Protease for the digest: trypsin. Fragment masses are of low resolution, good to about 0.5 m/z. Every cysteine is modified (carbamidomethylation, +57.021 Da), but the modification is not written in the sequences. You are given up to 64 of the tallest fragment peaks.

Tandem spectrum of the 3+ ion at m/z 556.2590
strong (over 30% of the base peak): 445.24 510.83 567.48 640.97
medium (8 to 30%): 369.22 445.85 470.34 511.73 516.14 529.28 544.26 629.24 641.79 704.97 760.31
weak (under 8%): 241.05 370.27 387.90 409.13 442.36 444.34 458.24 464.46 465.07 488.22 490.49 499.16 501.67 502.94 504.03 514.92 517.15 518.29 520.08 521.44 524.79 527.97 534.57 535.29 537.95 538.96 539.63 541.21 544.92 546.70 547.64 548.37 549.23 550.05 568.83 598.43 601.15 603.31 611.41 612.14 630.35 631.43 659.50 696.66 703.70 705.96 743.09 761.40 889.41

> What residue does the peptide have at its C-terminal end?
The residue is lysine (K).

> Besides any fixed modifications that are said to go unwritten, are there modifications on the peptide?
No modification to report.

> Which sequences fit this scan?
EEQFLMDDSKPAEK 99%

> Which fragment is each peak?
444.34  y4
445.24  y8²⁺
510.83  y9²⁺ +M
567.48  y10²⁺ +L
640.97  y11²⁺ +F
704.97  y12²⁺ +Q
470.34  y12³⁺
612.14  b10²⁺
241.05  b2-H2O
369.22  b3-H2O
516.14  b4-H2O
629.24  b5-H2O
760.31  b6-H2O or y13-H2O²⁺
370.27  b3-H2O iso1

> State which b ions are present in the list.
b10.